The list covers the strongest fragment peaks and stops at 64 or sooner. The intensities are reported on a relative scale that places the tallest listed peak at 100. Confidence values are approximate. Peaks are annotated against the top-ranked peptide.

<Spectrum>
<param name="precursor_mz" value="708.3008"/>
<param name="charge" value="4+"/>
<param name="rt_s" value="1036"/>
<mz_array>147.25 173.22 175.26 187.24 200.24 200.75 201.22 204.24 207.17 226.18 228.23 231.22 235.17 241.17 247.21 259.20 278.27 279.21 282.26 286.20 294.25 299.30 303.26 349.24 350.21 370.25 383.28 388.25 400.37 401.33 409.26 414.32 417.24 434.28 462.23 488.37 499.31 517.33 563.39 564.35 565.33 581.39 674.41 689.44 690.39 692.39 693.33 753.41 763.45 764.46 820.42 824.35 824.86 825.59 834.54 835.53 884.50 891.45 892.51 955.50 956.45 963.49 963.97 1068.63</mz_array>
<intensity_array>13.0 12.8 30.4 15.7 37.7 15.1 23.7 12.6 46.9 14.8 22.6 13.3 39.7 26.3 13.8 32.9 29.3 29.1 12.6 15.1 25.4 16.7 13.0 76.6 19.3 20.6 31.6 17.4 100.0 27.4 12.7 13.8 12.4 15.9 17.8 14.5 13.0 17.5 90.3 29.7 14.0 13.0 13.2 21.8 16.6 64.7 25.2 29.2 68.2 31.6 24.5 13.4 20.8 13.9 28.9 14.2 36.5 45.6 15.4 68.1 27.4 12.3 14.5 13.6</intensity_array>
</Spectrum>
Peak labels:
400.37 y3
563.39 y4
763.45 y6
692.39 y5
383.28 y3-NH3
764.46 y6 iso1
175.26 y1
564.35 y4 iso1
834.54 y7
401.33 y3 iso1
693.33 y5 iso1
286.20 y2-NH3
200.75 y3^2
835.53 y7 iso1
824.35 b14^2
674.41 y5-H2O
303.26 y2
282.26 y4^2
963.49 b16^2
Candidates:
- KKEGADDEEEEEEEYDAAAEYPQR (highly likely)
Elemental formula: C117H172N30O52; Theoretical neutral mass: 2829.1737 Da; Precursor mass error: +0.1 ppm; Explained intensity: 38%; From protein: Plasminogen activator inhibitor 1 RNA-binding protein isoform X1 (409410, A0A7M7R632)

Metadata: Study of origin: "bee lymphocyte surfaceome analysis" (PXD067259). Sample organism: Apis mellifera. Experimental condition: material: hemocytes; extract: cell-surface tryptic shaving peptides. Protein digestion was performed with trypsin. Acquired on Orbitrap Exploris 240 with HCD. Fragment m/z values are accurate only to about 0.5.